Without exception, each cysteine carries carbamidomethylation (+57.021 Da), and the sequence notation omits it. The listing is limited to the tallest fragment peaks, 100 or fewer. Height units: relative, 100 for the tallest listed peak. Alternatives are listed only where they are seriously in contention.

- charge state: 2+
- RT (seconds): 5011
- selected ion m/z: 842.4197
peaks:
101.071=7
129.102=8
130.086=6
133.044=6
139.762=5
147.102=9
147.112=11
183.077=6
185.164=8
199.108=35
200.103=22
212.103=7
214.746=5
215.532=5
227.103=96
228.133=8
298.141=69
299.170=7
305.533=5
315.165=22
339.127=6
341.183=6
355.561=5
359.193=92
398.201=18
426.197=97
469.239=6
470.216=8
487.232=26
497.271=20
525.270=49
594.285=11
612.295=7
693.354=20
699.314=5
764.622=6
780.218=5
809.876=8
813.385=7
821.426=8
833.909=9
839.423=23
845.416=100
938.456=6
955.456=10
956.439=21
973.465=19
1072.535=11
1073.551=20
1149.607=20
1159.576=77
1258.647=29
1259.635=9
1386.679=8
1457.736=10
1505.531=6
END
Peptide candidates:
1) PEAQVSVQPNFQPDK | 99%
Theoretical neutral mass: 1682.8264 Da | Precursor error: -0.9 ppm | Cleavages seen: 9 of 14 | Observed mass: 1682.825 Da | Peptide ends: one end was not made by the enzyme
Matched peaks: [(845.416, "y7"), (426.197, "b4"), (227.103, "b2"), (359.193, "y3"), (1159.576, "y10"), (298.141, "b3"), (525.270, "b5"), (199.108, "a2"), (1258.647, "y11"), (487.232, "y8++"), (839.423, "b8"), (200.103, "int(AQ)"), (315.165, "int(QVS)"), (956.439, "y8-NH3"), (497.271, "a5"), (693.354, "b7-H2O"), (973.465, "y8"), (398.201, "a4"), (594.285, "b6-H2O"), (147.112, "y1"), (1072.535, "y9"), (1457.736, "y13"), (955.456, "y8-H2O"), (833.909, "prec-NH3++"), (228.133, "int(QV)"), (129.102, "y1-H2O"), (1386.679, "y12"), (821.426, "b8-H2O"), (470.216, "y4-NH3"), (299.170, "int(AQV)"), (612.295, "b6"), (212.103, "int(PN)"), (101.071, "imm. Q"), (130.086, "y1-NH3"), (469.239, "y4-H2O"), (341.183, "y3-H2O")]

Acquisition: The material is from Macaca mulatta. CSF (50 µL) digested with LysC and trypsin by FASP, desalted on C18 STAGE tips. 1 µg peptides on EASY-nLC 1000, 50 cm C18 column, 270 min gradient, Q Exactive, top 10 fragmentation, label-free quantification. Sample conditions: material: cerebrospinal fluid. Enzyme used for proteolysis: trypsin. The instrument was Q Exactive, and the fragmentation method was HCD.